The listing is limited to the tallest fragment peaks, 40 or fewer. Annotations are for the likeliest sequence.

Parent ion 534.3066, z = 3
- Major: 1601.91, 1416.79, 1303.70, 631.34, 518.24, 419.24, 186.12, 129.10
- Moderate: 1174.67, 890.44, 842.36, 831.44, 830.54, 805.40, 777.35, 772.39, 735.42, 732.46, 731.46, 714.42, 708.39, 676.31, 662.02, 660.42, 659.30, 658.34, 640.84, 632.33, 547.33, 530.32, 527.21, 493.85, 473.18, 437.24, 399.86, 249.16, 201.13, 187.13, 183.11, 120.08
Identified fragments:
| m/z | ion |
|---|---|
| 419.24 | y3 |
| 547.33 | y4 |
| 660.42 | y5 |
| 731.46 | y6 |
| 830.54 | y7 |
| 708.39 | y12++ |
| 186.12 | b2 |
| 714.42 | y6-NH3 |
| 120.08 | imm(F) |
Peptide: GKLEDDIVALKFPR
Match confidence: fairly confident, 90%
Mods: none
Mass error: -0.3 ppm
Explained intensity: 21%
Bonds covered: 6 of 13
Precursor neutral mass: 1599.898 Da
Residues the ladder does not order: G1-K2, L3-I7, F12-R14

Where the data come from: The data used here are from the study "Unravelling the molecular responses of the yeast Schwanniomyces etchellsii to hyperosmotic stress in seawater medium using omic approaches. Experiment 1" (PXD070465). Experimental condition: organism: Schwanniomyces etchellsii; strain: CECT 11406; material: yeast cells. Protein digestion was performed with trypsin. Instrument | TripleTOF 6600+.